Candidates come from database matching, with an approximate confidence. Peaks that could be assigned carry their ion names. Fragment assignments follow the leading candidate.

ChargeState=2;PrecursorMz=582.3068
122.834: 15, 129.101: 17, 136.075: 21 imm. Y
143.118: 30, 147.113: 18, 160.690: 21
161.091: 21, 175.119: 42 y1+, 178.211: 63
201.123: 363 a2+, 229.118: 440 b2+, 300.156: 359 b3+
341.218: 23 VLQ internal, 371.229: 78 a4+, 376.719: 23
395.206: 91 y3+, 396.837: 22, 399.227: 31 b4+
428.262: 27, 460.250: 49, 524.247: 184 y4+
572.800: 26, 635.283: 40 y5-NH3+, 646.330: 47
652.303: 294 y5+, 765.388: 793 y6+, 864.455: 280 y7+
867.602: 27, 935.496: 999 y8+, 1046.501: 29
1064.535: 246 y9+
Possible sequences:
- VEAVLQEGYR (0.99)
PTMs: none
Monoisotopic mass: 1162.5982 Da
Precursor mass error: +0.7 ppm
Intensity explained: 91%
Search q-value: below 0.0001
Protein match: Protein spindle-F (LOC113500561, A0A7E5W987)
Position in protein: 246-255
Taxon: Trichoplusia ni
Observed mass: 1162.599 Da
Order taken from the database: G8-Y9

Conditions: Organisms in this study: Spodoptera frugiperda and Trichoplusia ni. Sample conditions: strain: High Five; material: cells; extract: tryptic peptides, high pH reversed-phase prefractionated; method: MaxQuant Andromeda peak list, HCD FTMS. Proteins were digested with trypsin. Fragment m/z values are singly charged equivalents where a charge could be assigned, and as recorded otherwise.